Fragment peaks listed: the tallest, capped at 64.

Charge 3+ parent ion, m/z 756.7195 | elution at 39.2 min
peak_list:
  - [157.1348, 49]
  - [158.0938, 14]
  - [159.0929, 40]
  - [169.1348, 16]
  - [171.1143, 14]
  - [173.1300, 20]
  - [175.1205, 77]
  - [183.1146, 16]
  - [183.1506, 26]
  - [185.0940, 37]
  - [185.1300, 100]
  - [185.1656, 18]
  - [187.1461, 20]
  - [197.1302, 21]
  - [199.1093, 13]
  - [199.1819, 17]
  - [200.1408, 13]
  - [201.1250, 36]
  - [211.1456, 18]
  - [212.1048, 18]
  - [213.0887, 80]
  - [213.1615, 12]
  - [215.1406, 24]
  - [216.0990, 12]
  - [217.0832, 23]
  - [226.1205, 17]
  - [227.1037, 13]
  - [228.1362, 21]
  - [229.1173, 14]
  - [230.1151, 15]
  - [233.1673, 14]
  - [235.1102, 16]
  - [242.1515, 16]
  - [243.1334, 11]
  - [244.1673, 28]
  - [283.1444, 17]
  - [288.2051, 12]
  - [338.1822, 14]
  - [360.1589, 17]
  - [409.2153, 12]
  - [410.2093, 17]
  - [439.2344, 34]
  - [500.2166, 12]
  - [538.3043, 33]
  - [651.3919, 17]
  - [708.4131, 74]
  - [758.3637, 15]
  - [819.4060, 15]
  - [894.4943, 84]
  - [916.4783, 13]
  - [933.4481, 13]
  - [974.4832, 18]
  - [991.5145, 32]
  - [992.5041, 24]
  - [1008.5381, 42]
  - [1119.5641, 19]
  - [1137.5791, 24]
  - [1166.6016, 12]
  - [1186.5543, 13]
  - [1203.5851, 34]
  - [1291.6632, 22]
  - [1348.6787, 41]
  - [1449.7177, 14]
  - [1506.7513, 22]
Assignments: 158.0938 is y1-NH3, 159.0929 is immonium W, 171.1143 is b1, 175.1205 is y1, 212.1048 is internal TGA-H2O, 216.0990 is internal GTG, 230.1151 is internal TGA, 242.1515 is b2, 338.1822 is y2, 360.1589 is internal PDF, 439.2344 is y3, 538.3043 is y4, 651.3919 is y5, 708.4131 is y6, 894.4943 is y7, 991.5145 is y8-NH3, 1008.5381 is y8, 1119.5641 is y9-H2O, 1137.5791 is y9
Shortlist:
* [+57.0215]-IAIPDFGTGAMENWGLVTYR, leaning, 65%
* IAIPDFGTGAM[+57.0215]ENWGLVTYR, doubtful, 10%
* IAIPD[+57.0215]FGTGAMENWGLVTYR, doubtful, 5%
* something else, doubtful, 20%
Neutral mass: 2267.137 Da

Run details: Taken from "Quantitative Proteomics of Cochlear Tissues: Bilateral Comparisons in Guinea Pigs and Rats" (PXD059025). Species listed for the study: Rattus norvegicus and Cavia porcellus. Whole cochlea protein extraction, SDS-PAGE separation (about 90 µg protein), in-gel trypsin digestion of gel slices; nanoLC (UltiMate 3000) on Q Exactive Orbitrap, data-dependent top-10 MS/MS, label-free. The sample: run type: fraction series; material: cochlea (whole tissue); health: healthy; extract: SDS-PAGE in-gel trypsin digest; fraction: gel slice 2. Digestion: trypsin. Acquisition: HCD on Q Exactive.